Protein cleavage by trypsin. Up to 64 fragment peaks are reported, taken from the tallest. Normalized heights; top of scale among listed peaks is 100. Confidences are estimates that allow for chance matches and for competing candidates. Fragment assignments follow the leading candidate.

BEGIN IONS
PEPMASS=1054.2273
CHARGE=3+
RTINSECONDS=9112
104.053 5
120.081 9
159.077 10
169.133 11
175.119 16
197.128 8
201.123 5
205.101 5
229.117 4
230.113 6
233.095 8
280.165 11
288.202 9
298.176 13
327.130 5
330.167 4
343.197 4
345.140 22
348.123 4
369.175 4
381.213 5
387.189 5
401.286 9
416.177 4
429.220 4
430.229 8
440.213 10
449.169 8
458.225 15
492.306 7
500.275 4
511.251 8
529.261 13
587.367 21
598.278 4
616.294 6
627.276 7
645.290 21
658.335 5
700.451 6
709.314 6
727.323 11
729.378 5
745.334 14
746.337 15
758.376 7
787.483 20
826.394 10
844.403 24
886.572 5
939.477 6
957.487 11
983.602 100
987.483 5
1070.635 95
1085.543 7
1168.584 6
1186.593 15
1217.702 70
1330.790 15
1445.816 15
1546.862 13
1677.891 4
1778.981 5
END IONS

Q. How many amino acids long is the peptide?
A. The peptide has 29 residues.

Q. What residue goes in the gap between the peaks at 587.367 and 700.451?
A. The gap comes to 113.084. The residue that fits is leucine or isoleucine (L/I), residue mass 113.084.

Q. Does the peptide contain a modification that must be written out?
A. No, nothing to report.

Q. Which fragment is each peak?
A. {"y1": 175.119, "y2": 288.202, "y3": 401.286, "y4": 587.367, "y5": 700.451, "y6": 787.483, "y8": 983.602, "y8²⁺": 492.306, "y9": 1070.635, "y10": 1217.702, "y11": 1330.790, "y12": 1445.816, "y13": 1546.862, "y14": 1677.891, "b2": 159.077, "b3": 230.113, "b4": 345.140, "b5": 458.225, "b6": 529.261, "b7": 616.294, "b8": 745.334, "b9": 844.403, "b10": 957.487, "b11": 1085.543, "b12": 1186.593, "b4-H2O": 327.130, "b5-H2O": 440.213, "b6-H2O": 511.251, "b7-H2O": 598.278, "b8-H2O": 727.323, "b9-H2O": 826.394, "b10-H2O": 939.477, "b12-H2O": 1168.584, "a5": 430.229, "internal-PV-CO": 169.133, "internal-PV": 197.128, "internal-VT": 201.123, "internal-TM-CO": 205.101, "internal-DI": 229.117, "internal-TM": 233.095, "internal-TPV-H2O": 280.165, "internal-TPV": 298.176, "internal-TDL": 330.167, "internal-LQT": 343.197, "internal-MTD": 348.123, "internal-DIAS": 387.189, "internal-TMTD": 449.169, "internal-PVTMTD": 645.290, "M immonium": 104.053, "F immonium": 120.081}

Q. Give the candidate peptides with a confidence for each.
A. SAADIASEVLQTPVTMTDLFSPVSIWLLR
How sure: secure, 99%

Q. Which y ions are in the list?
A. y1, y2, y3, y4, y5, y6, y8, y9, y10, y11, y12, y13 and y14.

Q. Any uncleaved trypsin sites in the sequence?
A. There are none.

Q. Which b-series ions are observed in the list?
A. b2, b3, b4, b5, b6, b7, b8, b9, b10, b11 and b12.

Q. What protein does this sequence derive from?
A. UDP-glucuronosyltransferase 1A7 (Ugt1a7, Q6ZQM8), residues 227 to 255.